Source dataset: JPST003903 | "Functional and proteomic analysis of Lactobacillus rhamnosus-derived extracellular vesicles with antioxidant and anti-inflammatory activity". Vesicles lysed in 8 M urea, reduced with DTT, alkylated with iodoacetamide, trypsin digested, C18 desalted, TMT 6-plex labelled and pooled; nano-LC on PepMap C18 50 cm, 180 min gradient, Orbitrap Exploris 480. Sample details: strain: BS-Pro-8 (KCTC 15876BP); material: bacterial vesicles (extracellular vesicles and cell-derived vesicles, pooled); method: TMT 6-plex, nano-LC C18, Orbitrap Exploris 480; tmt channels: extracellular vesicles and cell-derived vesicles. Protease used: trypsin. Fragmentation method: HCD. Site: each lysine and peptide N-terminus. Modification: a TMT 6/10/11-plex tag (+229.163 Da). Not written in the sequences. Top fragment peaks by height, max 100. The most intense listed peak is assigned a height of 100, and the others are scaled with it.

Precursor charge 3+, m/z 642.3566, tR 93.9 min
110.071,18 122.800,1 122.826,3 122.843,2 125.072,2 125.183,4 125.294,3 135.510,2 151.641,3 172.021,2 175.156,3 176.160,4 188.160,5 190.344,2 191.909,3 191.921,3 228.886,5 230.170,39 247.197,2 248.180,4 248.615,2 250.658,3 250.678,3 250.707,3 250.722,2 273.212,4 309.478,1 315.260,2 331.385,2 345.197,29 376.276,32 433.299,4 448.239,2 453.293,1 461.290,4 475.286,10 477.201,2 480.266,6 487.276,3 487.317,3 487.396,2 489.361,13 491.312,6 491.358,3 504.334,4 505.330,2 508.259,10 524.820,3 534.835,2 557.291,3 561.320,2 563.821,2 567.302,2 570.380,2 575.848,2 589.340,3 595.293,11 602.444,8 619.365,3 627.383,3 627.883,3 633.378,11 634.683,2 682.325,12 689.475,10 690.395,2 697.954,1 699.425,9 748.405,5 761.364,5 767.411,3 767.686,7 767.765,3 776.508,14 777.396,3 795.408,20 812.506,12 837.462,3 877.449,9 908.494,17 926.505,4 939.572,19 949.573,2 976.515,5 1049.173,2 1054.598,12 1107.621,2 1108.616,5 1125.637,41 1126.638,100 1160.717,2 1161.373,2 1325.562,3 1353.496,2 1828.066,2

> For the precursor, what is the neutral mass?
It comes to 1924.048 Da, via (m/z − 1.00728) × 3.

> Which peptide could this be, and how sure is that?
{"VGIAELHVEEDAGK": 0.90}

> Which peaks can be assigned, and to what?
m/z 376.276: y1
m/z 433.299: y2
m/z 504.334: y3
m/z 619.365: y4
m/z 748.405: y5
m/z 877.449: y6
m/z 976.515: y7
m/z 557.291: y8++
m/z 570.380: b4
m/z 699.425: b5
m/z 812.506: b6
m/z 949.573: b7
m/z 475.286: b7++
m/z 524.820: b8++
m/z 589.340: b9++
m/z 110.071: immonium H
m/z 230.170: intact tag

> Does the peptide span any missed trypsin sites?
Missed sites: 0.

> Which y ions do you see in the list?
y1, y2, y3, y4, y5, y6, y7 and y8.